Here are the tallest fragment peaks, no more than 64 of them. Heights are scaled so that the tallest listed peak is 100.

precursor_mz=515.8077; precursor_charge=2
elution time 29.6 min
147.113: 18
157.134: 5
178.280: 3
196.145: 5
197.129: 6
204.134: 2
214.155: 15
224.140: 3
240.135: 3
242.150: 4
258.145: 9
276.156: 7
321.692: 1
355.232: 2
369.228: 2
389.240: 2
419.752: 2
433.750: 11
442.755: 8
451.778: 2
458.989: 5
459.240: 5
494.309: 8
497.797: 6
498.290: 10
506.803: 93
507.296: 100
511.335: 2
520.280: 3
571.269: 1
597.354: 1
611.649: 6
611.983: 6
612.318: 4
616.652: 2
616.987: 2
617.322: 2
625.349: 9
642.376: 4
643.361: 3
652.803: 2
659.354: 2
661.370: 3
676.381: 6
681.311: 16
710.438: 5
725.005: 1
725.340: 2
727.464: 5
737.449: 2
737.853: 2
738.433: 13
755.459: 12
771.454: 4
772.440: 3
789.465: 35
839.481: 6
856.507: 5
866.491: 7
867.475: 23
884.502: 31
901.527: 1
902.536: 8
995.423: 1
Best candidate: QILRMLEK
P(correct): 0.99
Formula: C45H83N13O12S
Monoisotopic mass: 1029.6005 Da
Mass error: +0.3 ppm
Explained intensity: 78%
Backbone bonds with an ion: 7 of 7
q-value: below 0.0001
Measured neutral mass: 1029.601 Da
Residues whose order the peaks leave open: none
What each peak is: y1+ = 147.113; y2+ = 276.156; y3+ = 389.240; y4+ = 520.280; y5+ = 676.381; y6+ = 789.465; y7++ = 451.778; b2+ = 242.150; b3+ = 355.232; b4+ = 511.335; b5+ = 642.376; b5++ = 321.692; b6+ = 755.459; b7+ = 884.502; b7++ = 442.755; y2-H2O+ = 258.145; y5-NH3+ = 659.354; y6-H2O+ = 771.454; y6-NH3+ = 772.440; b2-H2O+ = 224.140; b4-NH3+ = 494.309; b5-NH3+ = 625.349; b6-H2O+ = 737.449; b6-NH3+ = 738.433; b6-H2O++ = 369.228; b7-H2O+ = 866.491; b7-NH3+ = 867.475; b7-H2O++ = 433.750; a2+ = 214.155; a6+ = 727.464; a7+ = 856.507; precursor-H2O++ = 506.803; precursor-NH3++ = 507.296

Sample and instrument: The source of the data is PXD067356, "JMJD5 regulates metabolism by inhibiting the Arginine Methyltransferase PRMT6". Species in the dataset: Homo sapiens and Mus musculus. Sample details: genotype: JMJD5 catalytically dead mutant. The peptides come from proteins digested with trypsin. Precursors were fragmented using HCD; instrument: Orbitrap Fusion Lumos.